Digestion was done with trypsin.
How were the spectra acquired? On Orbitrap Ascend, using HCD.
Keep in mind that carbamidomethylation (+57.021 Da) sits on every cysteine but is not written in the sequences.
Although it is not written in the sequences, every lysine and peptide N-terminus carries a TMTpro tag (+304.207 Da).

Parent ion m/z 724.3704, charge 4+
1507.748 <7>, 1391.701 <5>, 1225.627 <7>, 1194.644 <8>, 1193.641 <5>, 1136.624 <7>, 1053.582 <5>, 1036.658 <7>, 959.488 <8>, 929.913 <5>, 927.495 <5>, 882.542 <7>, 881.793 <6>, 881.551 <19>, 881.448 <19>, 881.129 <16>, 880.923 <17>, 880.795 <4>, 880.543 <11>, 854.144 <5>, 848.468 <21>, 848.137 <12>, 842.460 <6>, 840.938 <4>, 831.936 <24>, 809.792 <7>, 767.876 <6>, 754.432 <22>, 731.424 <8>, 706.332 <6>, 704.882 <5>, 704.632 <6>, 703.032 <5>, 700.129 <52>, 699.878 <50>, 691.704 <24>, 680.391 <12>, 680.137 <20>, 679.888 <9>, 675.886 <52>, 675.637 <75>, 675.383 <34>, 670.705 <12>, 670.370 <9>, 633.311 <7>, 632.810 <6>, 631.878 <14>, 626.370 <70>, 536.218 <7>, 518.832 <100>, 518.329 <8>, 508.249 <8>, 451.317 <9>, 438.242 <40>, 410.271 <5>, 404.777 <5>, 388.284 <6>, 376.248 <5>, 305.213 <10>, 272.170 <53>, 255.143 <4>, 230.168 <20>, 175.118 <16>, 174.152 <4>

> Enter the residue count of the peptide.
17 residues.

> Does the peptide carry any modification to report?
Yes, the peptide carries phosphorylation on S13 and phosphorylation on S15.

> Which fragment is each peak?
175.118: y1 | 272.170: y2 | 536.218: y4 | 929.913: y13(2+) | 376.248: b1 | 404.777: b2(2+) | 1036.658: b4 | 518.832: b4(2+) | 631.878: b6(2+) | 731.424: b12(3+) | 255.143: y2-NH3 | 438.242: y4-H3PO4 | 767.876: y11-H3PO4(2+) | 880.923: y13-H3PO4(2+) | 699.878: prec-H3PO4(4+) | 305.213: whole tag | 700.129: prec-H3PO4(4+) isotope

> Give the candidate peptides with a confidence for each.
AKLDPEPEKAAES(ph)PS(ph)PR - firm